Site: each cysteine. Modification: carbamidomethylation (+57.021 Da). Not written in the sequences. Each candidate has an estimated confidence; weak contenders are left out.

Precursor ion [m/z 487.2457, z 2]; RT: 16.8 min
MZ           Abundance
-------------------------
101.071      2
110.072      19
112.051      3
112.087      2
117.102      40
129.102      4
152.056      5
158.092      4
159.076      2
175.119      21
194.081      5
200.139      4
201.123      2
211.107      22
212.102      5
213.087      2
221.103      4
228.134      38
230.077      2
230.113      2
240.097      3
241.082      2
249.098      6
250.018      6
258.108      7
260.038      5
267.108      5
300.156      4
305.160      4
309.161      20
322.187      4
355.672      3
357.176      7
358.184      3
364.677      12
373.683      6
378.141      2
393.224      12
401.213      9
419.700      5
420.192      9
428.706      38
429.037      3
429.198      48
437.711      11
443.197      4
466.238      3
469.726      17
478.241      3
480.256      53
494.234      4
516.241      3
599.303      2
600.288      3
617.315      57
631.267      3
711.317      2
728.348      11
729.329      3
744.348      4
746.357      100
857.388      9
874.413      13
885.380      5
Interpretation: VQEHSAFR (99%)
Molecular formula: C42H64N14O13
Error: -0.9 ppm
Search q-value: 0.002
Neutral mass: 972.477 Da
Termini: one end was not made by the enzyme
Explained peaks: [(175.119, "y1"), (322.187, "y2"), (393.224, "y3"), (480.256, "y4"), (617.315, "y5"), (309.161, "y5^2+"), (746.357, "y6"), (373.683, "y6^2+"), (874.413, "y7"), (437.711, "y7^2+"), (228.134, "b2"), (357.176, "b3"), (494.234, "b4"), (158.092, "y1-17"), (305.160, "y2-17"), (599.303, "y5-18"), (600.288, "y5-17"), (300.156, "y5-18^2+"), (728.348, "y6-18"), (729.329, "y6-17"), (364.677, "y6-18^2+"), (857.388, "y7-17"), (428.706, "y7-18^2+"), (429.198, "y7-17^2+"), (211.107, "b2-17"), (200.139, "a2"), (466.238, "a4"), (478.241, "p-18^2+"), (159.076, "internal SA"), (230.113, "internal QE-28"), (240.097, "internal QE-18"), (249.098, "internal EH-18"), (258.108, "internal QE"), (267.108, "internal EH"), (101.071, "imm(Q)"), (110.072, "imm(H)"), (112.087, "imm(R-17)")]

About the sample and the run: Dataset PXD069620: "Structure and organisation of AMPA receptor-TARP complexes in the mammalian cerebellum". Sampled organism(s): Sus scrofa domesticus. The digesting enzyme was trypsin. Measured on Q Exactive Plus (HCD).